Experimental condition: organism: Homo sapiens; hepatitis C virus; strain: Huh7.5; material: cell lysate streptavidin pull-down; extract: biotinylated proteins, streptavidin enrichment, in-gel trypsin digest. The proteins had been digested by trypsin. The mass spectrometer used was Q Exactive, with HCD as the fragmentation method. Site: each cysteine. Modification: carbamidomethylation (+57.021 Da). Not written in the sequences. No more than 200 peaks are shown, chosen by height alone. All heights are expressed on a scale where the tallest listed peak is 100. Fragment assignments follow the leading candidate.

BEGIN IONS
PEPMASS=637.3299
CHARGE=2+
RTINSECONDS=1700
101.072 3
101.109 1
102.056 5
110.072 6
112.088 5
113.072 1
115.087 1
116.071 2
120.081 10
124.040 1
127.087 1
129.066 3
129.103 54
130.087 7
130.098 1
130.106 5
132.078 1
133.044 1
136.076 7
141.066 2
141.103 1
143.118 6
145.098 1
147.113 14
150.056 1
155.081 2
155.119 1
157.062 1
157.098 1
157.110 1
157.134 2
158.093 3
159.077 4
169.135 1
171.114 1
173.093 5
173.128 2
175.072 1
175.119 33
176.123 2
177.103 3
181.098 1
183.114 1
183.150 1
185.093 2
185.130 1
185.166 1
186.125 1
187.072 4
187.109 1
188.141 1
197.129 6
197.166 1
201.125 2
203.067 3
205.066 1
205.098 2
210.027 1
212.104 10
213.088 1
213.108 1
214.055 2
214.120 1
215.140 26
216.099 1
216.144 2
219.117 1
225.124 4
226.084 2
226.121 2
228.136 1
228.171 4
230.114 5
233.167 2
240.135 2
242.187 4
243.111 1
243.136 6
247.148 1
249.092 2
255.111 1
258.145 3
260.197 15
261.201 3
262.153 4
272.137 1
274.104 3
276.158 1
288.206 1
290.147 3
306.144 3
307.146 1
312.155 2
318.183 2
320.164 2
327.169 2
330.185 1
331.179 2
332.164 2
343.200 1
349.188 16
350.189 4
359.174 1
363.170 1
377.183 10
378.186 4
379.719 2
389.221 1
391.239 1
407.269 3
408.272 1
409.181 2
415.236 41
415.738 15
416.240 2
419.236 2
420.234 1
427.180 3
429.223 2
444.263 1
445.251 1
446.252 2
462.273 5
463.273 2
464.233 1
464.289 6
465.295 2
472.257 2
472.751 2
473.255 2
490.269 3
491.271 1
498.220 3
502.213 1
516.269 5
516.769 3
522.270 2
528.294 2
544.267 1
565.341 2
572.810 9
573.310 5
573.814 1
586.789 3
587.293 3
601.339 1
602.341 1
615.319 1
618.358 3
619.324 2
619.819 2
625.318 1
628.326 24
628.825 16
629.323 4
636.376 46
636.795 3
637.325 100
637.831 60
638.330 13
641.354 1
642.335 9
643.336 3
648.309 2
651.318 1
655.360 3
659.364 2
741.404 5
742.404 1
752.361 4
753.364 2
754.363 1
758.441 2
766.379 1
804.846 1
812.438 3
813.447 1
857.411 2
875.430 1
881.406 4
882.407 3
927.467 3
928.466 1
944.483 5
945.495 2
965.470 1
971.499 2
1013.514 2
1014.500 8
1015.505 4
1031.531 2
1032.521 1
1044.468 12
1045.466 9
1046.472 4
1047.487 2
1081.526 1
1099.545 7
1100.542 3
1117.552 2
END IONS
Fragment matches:
y1 +R 175.119
y2 +D 290.147
y3 +R 446.252
y5 +NV 659.364
y5++ 330.185
y6 +V 758.441
y6++ 379.719
y7++ +A 415.236
y8 +D 944.483
y8++ 472.751
y9 +S 1031.531
y9++ 516.269
y10++ +L 572.810
b2 +EL 243.136
b10 1099.545
y1-H2O 157.110
y1-NH3 158.093
y2-H2O 272.137
y3-NH3 429.223
y4-NH3 528.294
y5-H2O 641.354
y5-NH3 642.335
y6-NH3 741.404
y7-NH3 812.438
y8-NH3 927.467
y8-NH3++ 464.233
y9-H2O 1013.514
y9-NH3 1014.500
b2-H2O 225.124
b3-H2O 312.155
b4-H2O 427.180
b5-H2O 498.220
b10-H2O 1081.526
a1 102.056
a2 215.140
p-H2O++ 628.326
internal AV-CO 143.118
internal DA-CO 159.077
internal AV 171.114
internal LS-CO 173.128
internal SD-CO 175.072
internal LS-H2O 183.114
internal VN-CO 186.125
internal DA 187.072
internal LS 201.125
internal SD 203.067
internal VN 214.120
internal SDA 274.104
immonium R-NH3 112.088
y1 isotope 176.123
a2 isotope 216.144
y7++ isotope 415.738
y7++ 2nd isotope 416.240
y8++ isotope 473.255
y9++ isotope 516.769
y10++ isotope 573.310
y10++ 2nd isotope 573.814
p-H2O++ isotope 628.825
p-H2O++ 2nd isotope 629.323
y5-NH3 isotope 643.336
y6-NH3 isotope 742.404
y7-NH3 isotope 813.447
y8-NH3 isotope 928.466
y9-NH3 isotope 1015.505
b10 isotope 1100.542
Top hit: ELSDAVNVRDR
Conf.: firm
Could also be: none found
Modifications: none; Precursor error: +2.4 ppm; Cleavages seen: 9 of 10; Precursor neutral mass: 1272.645 Da